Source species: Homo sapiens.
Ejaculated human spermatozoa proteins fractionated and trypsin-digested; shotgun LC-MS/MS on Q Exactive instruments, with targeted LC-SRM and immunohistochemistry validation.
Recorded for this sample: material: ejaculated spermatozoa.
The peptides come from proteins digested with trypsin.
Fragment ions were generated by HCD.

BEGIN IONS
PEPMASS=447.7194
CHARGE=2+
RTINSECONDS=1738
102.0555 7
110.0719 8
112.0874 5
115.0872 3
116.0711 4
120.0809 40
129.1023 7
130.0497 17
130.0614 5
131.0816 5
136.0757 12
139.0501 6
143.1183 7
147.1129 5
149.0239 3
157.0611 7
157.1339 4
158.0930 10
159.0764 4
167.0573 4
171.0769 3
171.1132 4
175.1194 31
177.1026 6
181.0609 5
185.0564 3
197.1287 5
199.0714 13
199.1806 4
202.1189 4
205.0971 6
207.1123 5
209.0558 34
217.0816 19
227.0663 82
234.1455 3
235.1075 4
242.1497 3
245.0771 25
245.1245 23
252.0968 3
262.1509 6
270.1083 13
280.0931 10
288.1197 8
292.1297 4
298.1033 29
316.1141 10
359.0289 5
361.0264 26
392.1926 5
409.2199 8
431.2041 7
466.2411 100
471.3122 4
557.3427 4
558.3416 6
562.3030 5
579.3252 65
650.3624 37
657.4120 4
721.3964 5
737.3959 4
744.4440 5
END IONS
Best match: (ac)-DSAIGFSR
Probability correct: 99%
Modifications: acetylation on the N-terminus
Calculated monoisotopic mass: 893.4243 Da
Matched intensity: 70%
Backbone bonds with an ion: 7 of 7
Species: Homo sapiens
Residues whose order the peaks leave open: none
Fragment assignments: 175.1194: y1 +R; 262.1509: y2 +S; 409.2199: y3 +F; 466.2411: y4 +G; 579.3252: y5 +I; 650.3624: y6 +A; 737.3959: y7 +S; 245.0771: b2 +(ac)-DS; 316.1141: b3 +A; 158.0930: y1-NH3; 245.1245: y2-NH3; 392.1926: y3-NH3; 562.3030: y5-NH3; 227.0663: b2-H2O; 298.1033: b3-H2O; 130.0497: a1; 217.0816: a2; 288.1197: a3; 131.0816: internal-SA-CO; 143.1183: internal-IG-CO; 159.0764: internal-SA; 171.1132: internal-IG; 177.1026: internal-GF-CO; 205.0971: internal-GF; 207.1123: internal-FS-CO; 235.1075: internal-FS; 242.1497: internal-AIG; 292.1297: internal-GFS; 112.0874: immonium R-NH3; 120.0809: immonium F